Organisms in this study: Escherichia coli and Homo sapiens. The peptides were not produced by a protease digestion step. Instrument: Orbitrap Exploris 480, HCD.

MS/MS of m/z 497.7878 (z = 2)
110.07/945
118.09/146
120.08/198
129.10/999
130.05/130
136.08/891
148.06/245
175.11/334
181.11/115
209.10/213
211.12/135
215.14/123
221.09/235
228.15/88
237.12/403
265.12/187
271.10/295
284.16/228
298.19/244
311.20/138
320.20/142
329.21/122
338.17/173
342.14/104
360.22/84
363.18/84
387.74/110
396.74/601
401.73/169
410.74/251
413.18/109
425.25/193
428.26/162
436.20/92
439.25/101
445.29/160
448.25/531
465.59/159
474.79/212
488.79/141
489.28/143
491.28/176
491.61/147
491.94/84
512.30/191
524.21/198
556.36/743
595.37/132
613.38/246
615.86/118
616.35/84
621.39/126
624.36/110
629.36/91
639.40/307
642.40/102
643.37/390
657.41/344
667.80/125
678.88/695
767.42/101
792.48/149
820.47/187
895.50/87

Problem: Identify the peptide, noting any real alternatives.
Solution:
1. ARSLKTYGV - secure

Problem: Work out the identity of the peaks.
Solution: y1 = 118.09, immonium Y = 136.08, y2 = 175.11, b2-NH3 = 211.12, b2 = 228.15, y5++ = 284.16, b6-H2O++ = 320.20, b6++ = 329.21, y3 = 338.17, b7-H2O++ = 401.73, b7++ = 410.74, b4 = 428.26, b8++ = 439.25, precursor-H2O++ = 488.79, precursor-H2O++ M+1 = 489.28, b5 = 556.36, b6-H2O = 639.40, b6 = 657.41, a7 = 792.48, b7 = 820.47

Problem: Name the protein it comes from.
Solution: Talin-1 (TLN1, Q9Y490, Homo sapiens), residues 302 to 310.

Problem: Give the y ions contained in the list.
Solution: y1, y2, y3 and y5.

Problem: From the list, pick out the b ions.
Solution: b2, b4, b5, b6, b7 and b8.

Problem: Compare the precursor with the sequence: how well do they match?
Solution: Theory gives m/z 497.7876; the error is then +0.3 ppm.